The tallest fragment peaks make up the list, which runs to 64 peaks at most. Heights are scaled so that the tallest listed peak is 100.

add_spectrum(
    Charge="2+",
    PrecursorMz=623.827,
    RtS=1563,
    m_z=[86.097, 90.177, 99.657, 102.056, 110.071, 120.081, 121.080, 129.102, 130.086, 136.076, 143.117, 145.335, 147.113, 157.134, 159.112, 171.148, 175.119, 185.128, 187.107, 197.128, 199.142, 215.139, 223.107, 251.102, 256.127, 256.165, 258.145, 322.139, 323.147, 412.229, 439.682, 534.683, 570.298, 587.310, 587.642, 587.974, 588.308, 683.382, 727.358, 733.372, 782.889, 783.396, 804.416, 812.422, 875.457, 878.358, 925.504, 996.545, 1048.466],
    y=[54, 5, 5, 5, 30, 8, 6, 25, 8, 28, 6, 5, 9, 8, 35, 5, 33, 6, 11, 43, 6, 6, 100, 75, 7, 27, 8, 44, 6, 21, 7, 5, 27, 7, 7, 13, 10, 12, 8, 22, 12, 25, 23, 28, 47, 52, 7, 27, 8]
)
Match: SYALEISAHQK [0.99]
Modifications: none
Formula: C55H87N15O18
Monoisotopic mass: 1245.6354 Da
Intensity explained: 53%
Protein match: Signal-regulatory protein beta-1 (SIRPB1, O00241)
Position in protein: 343-353
Order taken from the database: S1-Y2, S7-A8, H9-Q10
Explained peaks: 223.107 [a2], 251.102 [b2], 86.097 [L/I immonium], 322.139 [b3], 110.071 [H immonium], 812.422 [y7], 136.076 [Y immonium], 996.545 [y9], 570.298 [y5], 129.102 [y1-H2O], 412.229 [y3], 683.382 [y6], 147.113 [y1], 130.086 [y1-NH3], 157.134 [AL-CO internal], 258.145 [y2-NH3], 925.504 [y8], 185.128 [AL internal], 102.056 [E immonium]

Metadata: Origin (species): Homo sapiens. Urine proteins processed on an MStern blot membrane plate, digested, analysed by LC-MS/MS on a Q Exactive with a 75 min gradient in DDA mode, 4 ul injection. The sample: material: urine; method: MStern blot, Q Exactive, 75 min gradient, DDA. Protein cleavage by trypsin. The fragmentation method was HCD.